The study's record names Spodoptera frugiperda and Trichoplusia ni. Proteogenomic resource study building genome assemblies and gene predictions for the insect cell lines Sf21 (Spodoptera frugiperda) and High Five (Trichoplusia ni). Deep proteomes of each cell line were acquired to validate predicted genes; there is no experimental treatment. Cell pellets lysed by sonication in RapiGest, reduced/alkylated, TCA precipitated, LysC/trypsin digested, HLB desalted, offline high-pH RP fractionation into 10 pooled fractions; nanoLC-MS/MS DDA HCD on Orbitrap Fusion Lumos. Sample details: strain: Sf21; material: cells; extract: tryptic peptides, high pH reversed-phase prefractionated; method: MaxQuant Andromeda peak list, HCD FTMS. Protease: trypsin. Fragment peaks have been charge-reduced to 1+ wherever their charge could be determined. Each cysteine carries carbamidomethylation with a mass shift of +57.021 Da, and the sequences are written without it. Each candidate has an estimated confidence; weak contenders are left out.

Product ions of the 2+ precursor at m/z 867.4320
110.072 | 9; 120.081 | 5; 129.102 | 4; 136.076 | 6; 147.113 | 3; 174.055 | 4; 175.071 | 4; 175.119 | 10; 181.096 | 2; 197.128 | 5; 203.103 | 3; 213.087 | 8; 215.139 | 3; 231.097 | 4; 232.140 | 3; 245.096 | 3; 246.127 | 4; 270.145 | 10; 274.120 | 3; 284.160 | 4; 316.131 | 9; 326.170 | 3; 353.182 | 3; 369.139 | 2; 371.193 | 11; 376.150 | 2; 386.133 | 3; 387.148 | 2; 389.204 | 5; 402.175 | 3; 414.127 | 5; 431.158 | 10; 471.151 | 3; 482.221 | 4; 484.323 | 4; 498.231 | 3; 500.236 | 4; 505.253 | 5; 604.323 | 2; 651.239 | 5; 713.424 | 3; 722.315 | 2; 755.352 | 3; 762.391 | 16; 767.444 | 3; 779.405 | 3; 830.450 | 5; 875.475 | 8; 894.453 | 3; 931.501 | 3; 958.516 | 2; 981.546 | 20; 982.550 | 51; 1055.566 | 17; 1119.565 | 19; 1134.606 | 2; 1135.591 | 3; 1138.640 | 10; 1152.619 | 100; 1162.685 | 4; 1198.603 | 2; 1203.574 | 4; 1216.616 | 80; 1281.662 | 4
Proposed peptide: SSLTEPPM[+15.9949]IGTVCLGR
Confidence: 95%
Could also be: none
Molecular formula: C72H124N20O25S2
Monoisotopic mass: 1732.8488 Da
Error: +0.4 ppm
Explained intensity: 55%
Backbone bonds with an ion: 10 of 15
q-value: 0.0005
Observed mass: 1732.849 Da
Cleavage: one end was not made by the enzyme
Stretches of unproven order: L3-T4, P7-M8, G10-T11, C13-L14
Ion assignments: 175.071 is b2 | 175.119 is y1 | 232.140 is y2 | 270.145 is b3-H2O | 371.193 is b4-H2O | 389.204 is b4 | 500.236 is b5-H2O | 505.253 is y4 | 604.323 is y5 | 762.391 is y7 | 875.475 is y8 | 958.516 is y9-CH4SO | 1055.566 is y10-CH4SO | 1119.565 is y10 | 1152.619 is y11-CH4SO | 1198.603 is y11-H2O | 1216.616 is y11 | 1281.662 is y12-CH4SO